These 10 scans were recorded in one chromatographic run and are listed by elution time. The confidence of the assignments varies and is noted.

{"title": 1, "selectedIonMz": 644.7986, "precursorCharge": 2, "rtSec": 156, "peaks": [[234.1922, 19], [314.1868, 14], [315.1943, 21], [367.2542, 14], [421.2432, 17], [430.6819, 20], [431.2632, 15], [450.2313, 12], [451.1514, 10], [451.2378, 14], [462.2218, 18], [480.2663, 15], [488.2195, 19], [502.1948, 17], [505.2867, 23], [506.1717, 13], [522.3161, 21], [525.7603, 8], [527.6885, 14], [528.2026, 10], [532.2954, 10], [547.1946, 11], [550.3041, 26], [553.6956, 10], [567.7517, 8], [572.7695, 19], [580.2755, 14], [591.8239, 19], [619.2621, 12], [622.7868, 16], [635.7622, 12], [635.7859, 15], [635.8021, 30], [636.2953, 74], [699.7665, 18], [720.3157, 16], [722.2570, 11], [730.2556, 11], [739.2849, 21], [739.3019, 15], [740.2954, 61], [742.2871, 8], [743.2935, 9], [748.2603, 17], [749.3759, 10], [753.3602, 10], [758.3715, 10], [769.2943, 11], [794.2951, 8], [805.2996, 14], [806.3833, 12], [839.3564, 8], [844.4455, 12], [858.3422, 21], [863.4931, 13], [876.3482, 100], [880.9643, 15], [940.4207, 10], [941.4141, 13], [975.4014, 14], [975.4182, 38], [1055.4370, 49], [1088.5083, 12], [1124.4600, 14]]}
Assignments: 488.2195 = y8^2, 532.2954 = b5-H2O, 550.3041 = b5, 580.2755 = y10^2, 635.7859 = p-H2O^2, 722.2570 = y6-NH3, 739.2849 = y6, 839.3564 = b7, 858.3422 = y7-H2O, 876.3482 = y7, 940.4207 = b8, 975.4182 = y8, 1055.4370 = b9, 1088.5083 = y9, 1124.4600 = b10-H2O
Best candidate: EALVHC[Carbamidomethyl]ETDSK (prob. 99%)
Intensity explained: 31% | Residues the ladder does not order: C6-E7, S10-K11

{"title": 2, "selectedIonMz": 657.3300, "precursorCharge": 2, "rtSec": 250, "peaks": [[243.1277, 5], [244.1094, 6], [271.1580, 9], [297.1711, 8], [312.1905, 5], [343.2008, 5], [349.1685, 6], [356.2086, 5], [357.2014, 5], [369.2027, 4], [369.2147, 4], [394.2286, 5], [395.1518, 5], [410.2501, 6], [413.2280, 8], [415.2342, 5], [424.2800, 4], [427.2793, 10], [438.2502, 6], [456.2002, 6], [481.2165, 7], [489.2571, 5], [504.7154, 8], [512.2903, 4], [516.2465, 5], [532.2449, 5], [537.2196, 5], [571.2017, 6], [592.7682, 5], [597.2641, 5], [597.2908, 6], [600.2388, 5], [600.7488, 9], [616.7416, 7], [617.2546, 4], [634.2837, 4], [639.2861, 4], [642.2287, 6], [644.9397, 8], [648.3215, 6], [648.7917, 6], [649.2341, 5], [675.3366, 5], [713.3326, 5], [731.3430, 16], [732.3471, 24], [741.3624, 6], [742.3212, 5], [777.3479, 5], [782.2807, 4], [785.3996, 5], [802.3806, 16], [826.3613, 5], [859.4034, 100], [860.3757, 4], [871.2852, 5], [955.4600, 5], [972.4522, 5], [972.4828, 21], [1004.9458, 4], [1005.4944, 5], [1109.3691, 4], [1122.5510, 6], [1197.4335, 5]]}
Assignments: 648.3215 = p-H2O^2, 713.3326 = y7-H2O, 731.3430 = y7, 802.3806 = y8, 859.4034 = y9, 955.4600 = y10-NH3, 972.4828 = y10
Best candidate: VGNALGAGNADQAR (prob. 90%)
Intensity explained: 33% | Residues the ladder does not order: V1-A4, G8-R14

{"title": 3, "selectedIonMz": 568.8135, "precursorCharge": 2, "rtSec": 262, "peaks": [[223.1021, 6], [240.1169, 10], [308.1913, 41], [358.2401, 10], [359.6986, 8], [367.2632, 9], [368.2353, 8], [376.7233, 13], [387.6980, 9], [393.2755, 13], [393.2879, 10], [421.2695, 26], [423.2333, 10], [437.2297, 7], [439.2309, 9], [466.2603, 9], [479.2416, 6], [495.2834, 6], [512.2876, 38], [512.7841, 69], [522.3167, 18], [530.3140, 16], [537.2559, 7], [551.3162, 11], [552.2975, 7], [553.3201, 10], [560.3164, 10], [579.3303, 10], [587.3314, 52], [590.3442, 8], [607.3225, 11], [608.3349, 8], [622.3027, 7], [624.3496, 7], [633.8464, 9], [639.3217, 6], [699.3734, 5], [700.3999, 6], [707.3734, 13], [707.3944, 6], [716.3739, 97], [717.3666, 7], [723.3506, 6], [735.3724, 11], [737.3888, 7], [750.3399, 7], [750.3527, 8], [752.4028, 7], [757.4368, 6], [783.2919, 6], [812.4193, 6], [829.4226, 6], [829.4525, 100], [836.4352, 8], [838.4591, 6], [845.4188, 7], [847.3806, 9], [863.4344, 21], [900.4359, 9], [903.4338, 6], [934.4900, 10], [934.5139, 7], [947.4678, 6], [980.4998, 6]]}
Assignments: 530.3140 = y5, 587.3314 = y6, 607.3225 = b6, 707.3734 = a8, 717.3666 = b8-H2O, 735.3724 = b8, 812.4193 = y8-NH3, 829.4525 = y8
Best candidate: GLHELGAGARR (prob. 75%)

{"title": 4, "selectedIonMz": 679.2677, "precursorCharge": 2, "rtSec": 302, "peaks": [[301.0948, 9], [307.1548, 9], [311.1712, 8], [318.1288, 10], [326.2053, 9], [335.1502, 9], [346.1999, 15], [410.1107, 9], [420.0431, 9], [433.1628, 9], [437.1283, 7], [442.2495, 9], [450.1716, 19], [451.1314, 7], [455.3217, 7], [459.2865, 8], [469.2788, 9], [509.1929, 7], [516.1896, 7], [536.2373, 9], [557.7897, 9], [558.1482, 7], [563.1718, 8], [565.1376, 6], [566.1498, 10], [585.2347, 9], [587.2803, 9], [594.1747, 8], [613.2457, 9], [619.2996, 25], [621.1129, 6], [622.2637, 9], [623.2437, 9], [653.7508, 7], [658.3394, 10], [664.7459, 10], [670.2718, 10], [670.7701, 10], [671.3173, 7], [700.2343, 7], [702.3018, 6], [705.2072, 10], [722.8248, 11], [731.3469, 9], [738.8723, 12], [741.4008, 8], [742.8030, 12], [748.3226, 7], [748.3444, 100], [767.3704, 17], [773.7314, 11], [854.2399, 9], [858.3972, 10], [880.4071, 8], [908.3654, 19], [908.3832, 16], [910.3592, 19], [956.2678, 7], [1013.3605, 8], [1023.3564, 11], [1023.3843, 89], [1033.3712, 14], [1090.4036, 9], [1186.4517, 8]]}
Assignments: 442.2495 = y5-NH3, 565.1376 = int DC[Carbamidomethyl]EC[Carbamidomethyl], 613.2457 = y11-H2O^2, 619.2996 = y6, 670.2718 = p-H2O^2, 670.7701 = p-H2O^2 isotope, 748.3444 = y7, 908.3654 = y8, 1023.3843 = y9, 1186.4517 = y10
Best candidate: NGYDC[Carbamidomethyl]EC[Carbamidomethyl]LGGGR (prob. 90%)
Intensity explained: 36% | Residues the ladder does not order: N1-G2, C7-R12

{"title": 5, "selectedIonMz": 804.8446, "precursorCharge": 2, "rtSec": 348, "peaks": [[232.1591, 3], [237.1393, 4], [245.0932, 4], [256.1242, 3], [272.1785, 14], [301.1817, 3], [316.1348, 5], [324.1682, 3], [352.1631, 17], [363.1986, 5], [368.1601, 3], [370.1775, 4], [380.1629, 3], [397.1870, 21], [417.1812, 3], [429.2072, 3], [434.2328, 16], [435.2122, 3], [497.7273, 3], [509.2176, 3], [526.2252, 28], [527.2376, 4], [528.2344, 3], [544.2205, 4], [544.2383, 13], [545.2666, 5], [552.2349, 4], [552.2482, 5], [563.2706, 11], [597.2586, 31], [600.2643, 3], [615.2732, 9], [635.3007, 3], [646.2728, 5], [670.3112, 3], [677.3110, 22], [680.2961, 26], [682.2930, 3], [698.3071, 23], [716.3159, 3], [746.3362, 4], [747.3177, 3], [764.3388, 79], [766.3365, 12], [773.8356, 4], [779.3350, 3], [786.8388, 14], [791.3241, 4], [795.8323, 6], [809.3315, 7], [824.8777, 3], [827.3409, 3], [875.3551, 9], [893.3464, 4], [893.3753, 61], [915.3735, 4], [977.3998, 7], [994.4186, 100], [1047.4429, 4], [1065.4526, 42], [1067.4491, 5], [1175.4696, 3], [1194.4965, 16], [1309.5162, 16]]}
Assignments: 397.1870 = b3-H2O, 526.2252 = b4-H2O, 544.2383 = b4, 597.2586 = b5-H2O, 615.2732 = b5, 698.3071 = b6-H2O, 716.3159 = b6, 795.8323 = p-H2O^2, 875.3551 = y8-H2O, 893.3753 = y8, 977.3998 = y9-NH3, 994.4186 = y9, 1047.4429 = y10-H2O, 1065.4526 = y10, 1194.4965 = y11
Best candidate: REEEATSNPSM[Oxidation]ADR (prob. 90%)
Intensity explained: 50% | Residues the ladder does not order: R1-E3, S7-R14

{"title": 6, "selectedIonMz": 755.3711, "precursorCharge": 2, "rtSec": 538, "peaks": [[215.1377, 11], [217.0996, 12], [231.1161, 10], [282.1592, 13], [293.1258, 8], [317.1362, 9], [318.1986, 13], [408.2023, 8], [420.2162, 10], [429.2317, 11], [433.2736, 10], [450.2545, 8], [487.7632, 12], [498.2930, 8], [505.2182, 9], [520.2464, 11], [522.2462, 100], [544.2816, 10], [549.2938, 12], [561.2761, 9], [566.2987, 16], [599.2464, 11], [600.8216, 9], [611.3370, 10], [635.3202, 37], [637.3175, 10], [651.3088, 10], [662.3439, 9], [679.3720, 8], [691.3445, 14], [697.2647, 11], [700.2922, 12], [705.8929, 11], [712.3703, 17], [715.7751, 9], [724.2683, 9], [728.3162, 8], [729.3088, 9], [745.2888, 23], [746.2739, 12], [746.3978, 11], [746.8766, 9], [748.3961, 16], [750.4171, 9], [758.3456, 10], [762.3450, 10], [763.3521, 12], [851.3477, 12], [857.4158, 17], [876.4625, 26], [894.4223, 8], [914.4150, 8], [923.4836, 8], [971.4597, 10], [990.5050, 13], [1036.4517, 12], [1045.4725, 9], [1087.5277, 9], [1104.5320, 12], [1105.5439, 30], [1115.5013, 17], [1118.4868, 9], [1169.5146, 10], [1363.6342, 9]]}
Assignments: 520.2464 = b4, 635.3202 = y5, 748.3961 = y6, 762.3450 = b6, 857.4158 = b7-H2O, 876.4625 = y7, 990.5050 = y8, 1087.5277 = y9-NH3, 1363.6342 = b11
Best candidate: EYLNNQILC[Carbamidomethyl]QSK (prob. 99%)
Intensity explained: 17% | Residues the ladder does not order: E1-N4, L8-S11

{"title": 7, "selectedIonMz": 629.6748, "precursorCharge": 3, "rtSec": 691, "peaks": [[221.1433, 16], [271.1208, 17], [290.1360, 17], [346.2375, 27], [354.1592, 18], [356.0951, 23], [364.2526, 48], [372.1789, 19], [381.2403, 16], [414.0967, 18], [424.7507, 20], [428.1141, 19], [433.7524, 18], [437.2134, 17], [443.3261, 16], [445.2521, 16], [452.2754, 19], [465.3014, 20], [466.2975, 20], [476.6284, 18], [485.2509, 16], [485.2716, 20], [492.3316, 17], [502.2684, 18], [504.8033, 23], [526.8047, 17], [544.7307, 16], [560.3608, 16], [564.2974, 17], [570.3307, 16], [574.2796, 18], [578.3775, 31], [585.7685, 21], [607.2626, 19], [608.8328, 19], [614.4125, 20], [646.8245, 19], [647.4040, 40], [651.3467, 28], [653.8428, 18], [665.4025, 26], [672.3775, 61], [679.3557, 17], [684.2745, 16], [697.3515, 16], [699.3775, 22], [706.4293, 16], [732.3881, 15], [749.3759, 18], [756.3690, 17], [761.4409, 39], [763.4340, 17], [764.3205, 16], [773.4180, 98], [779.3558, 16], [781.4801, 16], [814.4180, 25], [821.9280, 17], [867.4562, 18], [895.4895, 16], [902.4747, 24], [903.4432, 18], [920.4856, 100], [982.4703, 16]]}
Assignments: 502.2684 = y8-H2O^2, 560.3608 = b5-H2O, 578.3775 = b5, 646.8245 = y11-NH3^2, 647.4040 = b6-H2O, 665.4025 = b6, 672.3775 = y5, 761.4409 = b7-H2O, 773.4180 = y6, 902.4747 = y7-H2O, 903.4432 = y7-NH3, 920.4856 = y7
Best candidate: HLITLSNSTFTFSYKK (prob. 90%)
Intensity explained: 33% | Residues the ladder does not order: H1-L5, N7-T9, F12-K16

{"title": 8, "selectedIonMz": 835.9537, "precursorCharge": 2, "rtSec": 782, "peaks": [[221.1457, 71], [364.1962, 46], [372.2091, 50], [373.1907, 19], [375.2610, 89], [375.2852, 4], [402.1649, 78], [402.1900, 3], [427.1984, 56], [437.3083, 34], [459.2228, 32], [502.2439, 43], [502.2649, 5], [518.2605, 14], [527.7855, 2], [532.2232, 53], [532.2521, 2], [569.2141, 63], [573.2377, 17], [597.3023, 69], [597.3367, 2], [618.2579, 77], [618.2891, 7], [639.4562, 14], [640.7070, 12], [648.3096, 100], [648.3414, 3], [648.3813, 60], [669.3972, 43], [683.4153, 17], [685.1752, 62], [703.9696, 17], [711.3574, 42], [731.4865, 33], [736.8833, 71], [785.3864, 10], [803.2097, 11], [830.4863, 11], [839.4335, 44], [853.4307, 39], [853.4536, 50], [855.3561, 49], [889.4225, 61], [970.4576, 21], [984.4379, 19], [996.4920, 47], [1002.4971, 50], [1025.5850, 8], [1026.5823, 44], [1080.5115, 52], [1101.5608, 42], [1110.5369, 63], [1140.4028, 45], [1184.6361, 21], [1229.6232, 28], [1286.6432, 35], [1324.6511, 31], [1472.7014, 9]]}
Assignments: 402.1649 = y3-NH3, 518.2605 = y4, 669.3972 = b7, 736.8833 = y13^2, 889.4225 = y7, 1002.4971 = y8, 1101.5608 = y9, 1229.6232 = y10, 1286.6432 = y11
Best candidate: VVVSGQVLELEVEDR (prob. 99%)
Intensity explained: 20% | Residues the ladder does not order: V3-S4, E9-E11, V12-R15

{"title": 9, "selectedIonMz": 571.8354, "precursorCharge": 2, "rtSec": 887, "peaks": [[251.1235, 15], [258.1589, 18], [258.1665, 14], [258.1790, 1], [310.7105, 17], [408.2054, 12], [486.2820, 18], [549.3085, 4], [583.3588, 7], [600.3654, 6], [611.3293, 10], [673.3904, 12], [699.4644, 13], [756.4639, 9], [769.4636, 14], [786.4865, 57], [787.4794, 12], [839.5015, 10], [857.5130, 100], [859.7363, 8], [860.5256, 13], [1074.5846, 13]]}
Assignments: 258.1589 = a2, 583.3588 = b5, 673.3904 = y6, 769.4636 = y7-NH3, 786.4865 = y7, 839.5015 = y8-H2O, 857.5130 = y8
Best candidate: REAIIGEARK (prob. 90%)
Intensity explained: 57% | Residues the ladder does not order: R1-E2, G6-K10

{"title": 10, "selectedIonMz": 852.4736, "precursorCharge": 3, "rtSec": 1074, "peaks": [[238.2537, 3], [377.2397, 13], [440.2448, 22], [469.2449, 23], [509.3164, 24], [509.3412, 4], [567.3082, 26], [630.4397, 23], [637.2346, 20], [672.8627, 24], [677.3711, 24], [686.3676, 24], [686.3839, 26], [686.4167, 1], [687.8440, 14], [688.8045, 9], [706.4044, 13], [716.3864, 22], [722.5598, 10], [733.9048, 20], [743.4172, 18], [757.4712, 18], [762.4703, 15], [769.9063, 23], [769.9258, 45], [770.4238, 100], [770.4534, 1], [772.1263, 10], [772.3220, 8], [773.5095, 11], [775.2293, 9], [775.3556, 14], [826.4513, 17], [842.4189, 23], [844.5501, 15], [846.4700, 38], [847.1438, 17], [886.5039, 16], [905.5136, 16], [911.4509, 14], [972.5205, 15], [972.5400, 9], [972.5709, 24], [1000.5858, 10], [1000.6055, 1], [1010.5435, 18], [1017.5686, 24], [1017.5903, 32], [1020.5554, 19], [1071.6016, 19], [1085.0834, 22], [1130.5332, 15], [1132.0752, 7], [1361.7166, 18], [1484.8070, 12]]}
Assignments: 672.8627 = y11^2, 677.3711 = b12-H2O^2, 686.3676 = b12^2, 716.3864 = b6-H2O, 733.9048 = b13-H2O^2, 757.4712 = y6, 769.9258 = y13^2, 826.4513 = y14^2, 846.4700 = p-H2O^3, 886.5039 = b8-H2O, 972.5400 = y8, 1017.5903 = b9, 1071.6016 = y9, 1085.0834 = b19^2, 1484.8070 = b13
Best candidate: QQLNIHGLLPPC[Carbamidomethyl]IVSQELQVLR (prob. 90%)
Intensity explained: 34% | Residues the ladder does not order: Q1-L8, S15-Q16, E17-Q19, V20-R22

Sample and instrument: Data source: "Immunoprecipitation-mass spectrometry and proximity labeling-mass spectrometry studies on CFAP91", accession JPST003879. The sample was taken from Mus musculus. The study asks which proteins interact with or lie close to the radial spoke 3 protein CFAP91 in mouse testis and sperm. Testis lysates from wild-type mice and from Cfap91 knockout mice rescued with a CFAP91-BioID2-3xFLAG transgene were immunoprecipitated with anti-FLAG. Sperm from the same genotypes were biotin-labelled and streptavidin pull-downs were analysed by LC-MS/MS. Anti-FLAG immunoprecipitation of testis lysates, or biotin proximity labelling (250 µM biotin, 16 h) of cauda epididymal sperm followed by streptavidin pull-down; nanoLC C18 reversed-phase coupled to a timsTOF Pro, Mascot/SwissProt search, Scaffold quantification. Proteins were digested with trypsin.